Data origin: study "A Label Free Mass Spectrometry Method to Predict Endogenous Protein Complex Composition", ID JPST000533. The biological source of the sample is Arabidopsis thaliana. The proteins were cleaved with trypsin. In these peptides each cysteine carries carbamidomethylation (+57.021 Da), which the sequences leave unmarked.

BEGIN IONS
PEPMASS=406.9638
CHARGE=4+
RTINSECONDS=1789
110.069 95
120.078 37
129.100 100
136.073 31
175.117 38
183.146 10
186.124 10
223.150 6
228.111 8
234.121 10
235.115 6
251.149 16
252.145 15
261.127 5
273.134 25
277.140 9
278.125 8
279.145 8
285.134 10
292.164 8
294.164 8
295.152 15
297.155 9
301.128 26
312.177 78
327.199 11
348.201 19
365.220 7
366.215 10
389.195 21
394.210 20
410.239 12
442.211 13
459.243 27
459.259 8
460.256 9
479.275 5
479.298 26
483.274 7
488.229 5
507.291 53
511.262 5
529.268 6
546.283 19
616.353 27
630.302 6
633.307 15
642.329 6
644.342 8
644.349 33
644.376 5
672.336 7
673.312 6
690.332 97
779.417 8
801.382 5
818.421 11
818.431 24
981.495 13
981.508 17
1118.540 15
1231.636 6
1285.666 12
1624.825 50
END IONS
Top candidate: [-17.0265]-QGKPLHYKGSSFHR
Conf.: almost certain
Other candidates: none
Formula: C74H109N23O19
Theoretical neutral mass: 1623.8270 Da
Precursor mass error: -0.6 ppm
Backbone bonds with an ion: 11 of 13
Protein match: Peptidyl-prolyl cis-trans isomerase CYP19-1 (CYP19-1, Q38900)
Species: Arabidopsis thaliana
Neutral mass: 1623.826 Da
Ions assigned:
690.33: y6
110.07: imm(H)
312.18: y2
507.29: b5
1624.83: precursor
175.12: y1
644.35: b6
136.07: imm(Y)
459.24: y3
616.35: a6
479.30: a5
301.13: int(HY)
273.13: int(HY-CO)
818.43: y7
394.21: b4
546.28: y4
348.20: int(PLH)
251.15: int(LH)
1118.54: y9
295.15: y2-NH3
633.31: y5
981.50: y8
442.21: y3-NH3
186.12: int(GK)
366.22: a4
285.13: int(FH)
297.16: b3
279.15: b3-H2O
294.16: y2-H2O
459.26: b8-H2O^2+
292.16: int(YK)
1231.64: y10
673.31: y6-NH3
511.26: int(PLHY)